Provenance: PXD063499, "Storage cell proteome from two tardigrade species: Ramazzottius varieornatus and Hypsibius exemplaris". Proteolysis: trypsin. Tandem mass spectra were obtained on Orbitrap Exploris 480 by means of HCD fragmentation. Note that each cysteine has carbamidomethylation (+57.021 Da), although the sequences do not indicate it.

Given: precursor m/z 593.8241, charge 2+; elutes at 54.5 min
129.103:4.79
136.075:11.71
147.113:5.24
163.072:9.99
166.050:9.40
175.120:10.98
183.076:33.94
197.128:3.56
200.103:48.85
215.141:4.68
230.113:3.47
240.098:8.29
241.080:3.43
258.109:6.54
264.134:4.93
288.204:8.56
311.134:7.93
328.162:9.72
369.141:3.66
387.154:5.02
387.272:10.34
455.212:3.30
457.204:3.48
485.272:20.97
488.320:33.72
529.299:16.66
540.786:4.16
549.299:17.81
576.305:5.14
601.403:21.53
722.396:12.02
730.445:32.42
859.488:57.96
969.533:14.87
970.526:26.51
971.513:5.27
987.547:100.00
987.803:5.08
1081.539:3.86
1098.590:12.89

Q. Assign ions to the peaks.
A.
175.120 y1
288.204 y2
387.272 y3
488.320 y4
601.403 y5
730.445 y6
859.488 y7
987.547 y8
200.103 b2
328.162 b3
457.204 b4
969.533 y8-H2O
970.526 y8-NH3
485.272 y8-H2O 2+
549.299 y9-H2O 2+
183.076 b2-NH3
311.134 b3-NH3
197.128 internal IT-H2O
215.141 internal IT
230.113 internal QE-CO
240.098 internal QE-H2O
258.109 internal QE

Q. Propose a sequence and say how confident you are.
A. AQQEEITVLR (very strong, 99%)

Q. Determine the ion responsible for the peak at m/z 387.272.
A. The annotation at m/z 387.272 is y3, which stands for the last 3 residues (VLR), charge 1+.

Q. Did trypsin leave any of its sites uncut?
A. No missed sites.

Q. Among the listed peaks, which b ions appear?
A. b2, b3 and b4.

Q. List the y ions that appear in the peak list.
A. y1, y2, y3, y4, y5, y6, y7 and y8.